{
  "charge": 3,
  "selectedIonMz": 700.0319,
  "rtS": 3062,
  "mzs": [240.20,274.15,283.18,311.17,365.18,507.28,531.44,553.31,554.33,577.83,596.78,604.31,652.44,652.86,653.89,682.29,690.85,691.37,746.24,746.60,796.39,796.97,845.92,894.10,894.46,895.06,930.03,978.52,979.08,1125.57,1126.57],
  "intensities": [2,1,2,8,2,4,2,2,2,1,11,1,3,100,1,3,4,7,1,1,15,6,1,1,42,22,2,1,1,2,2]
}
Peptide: AAPAPVPTPAAPTGGVSAEHATK (0.90)
Mods: none
Calculated mass: 2097.0855 Da
Share of listed intensity explained: 73%
Order taken from the database: P5-V6, P7-K23
Assignments: 240.20 is b3, 283.18 is a4, 311.17 is b4, 507.28 is b6, 596.78 is y19³⁺, 652.86 is y21³⁺, 796.39 is y17²⁺, 894.46 is y19²⁺

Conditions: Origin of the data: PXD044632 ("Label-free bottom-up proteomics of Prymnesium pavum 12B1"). The sample was sourced from Prymnesium parvum. Conditions of this sample: strain: 12B1; material: lyophilized cell pellet; extract: tryptic peptides (urea/SDS lysate). The protein sample was treated with trypsin for digestion. Fragmentation was carried out by CID, with Orbitrap Fusion as the instrument. Expect fragment mass errors of up to 0.5 m/z.